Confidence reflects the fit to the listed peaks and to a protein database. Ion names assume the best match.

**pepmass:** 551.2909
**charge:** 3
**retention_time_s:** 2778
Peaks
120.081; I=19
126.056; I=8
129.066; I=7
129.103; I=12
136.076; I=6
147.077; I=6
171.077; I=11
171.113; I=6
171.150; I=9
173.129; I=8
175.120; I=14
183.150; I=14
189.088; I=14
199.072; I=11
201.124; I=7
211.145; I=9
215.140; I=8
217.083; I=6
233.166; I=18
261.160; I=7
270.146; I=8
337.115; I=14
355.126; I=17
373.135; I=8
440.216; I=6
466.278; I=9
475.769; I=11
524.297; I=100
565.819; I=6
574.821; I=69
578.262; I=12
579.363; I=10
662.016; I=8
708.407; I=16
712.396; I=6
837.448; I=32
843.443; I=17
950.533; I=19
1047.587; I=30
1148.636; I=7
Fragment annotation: [(524.30, "y8 2+"), (574.82, "y9 2+"), (837.45, "y6"), (1047.59, "y8"), (950.53, "y7"), (708.41, "y5"), (175.12, "y1"), (189.09, "a2"), (183.15, "int(PL-CO)"), (199.07, "b2-H2O"), (475.77, "y7 2+"), (579.36, "y4"), (466.28, "y3"), (211.15, "int(PL)"), (173.13, "int(SI-CO)"), (215.14, "int(IT)"), (373.14, "b4-H2O"), (1148.64, "y9"), (201.12, "int(SI)"), (136.08, "immonium Y"), (565.82, "y9-H2O 2+"), (217.08, "b2")]
Proposed sequence: ESSSITPLEELYKR
P(correct): 0.99
Other possibilities: none found
PTMs: none
Elemental formula: C72H118N18O26
Calculated monoisotopic mass: 1650.8465 Da
Matched intensity: 68%
Protein: Rab GDP dissociation inhibitor alpha (GDI1, P31150)
Position in protein: 42-55
Species: Homo sapiens
Precursor neutral mass: 1650.851 Da
Stretches of unproven order: E1-S2, S3-I5, Y12-K13

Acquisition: The biological material was derived from Homo sapiens. Spectra were acquired by HCD fragmentation.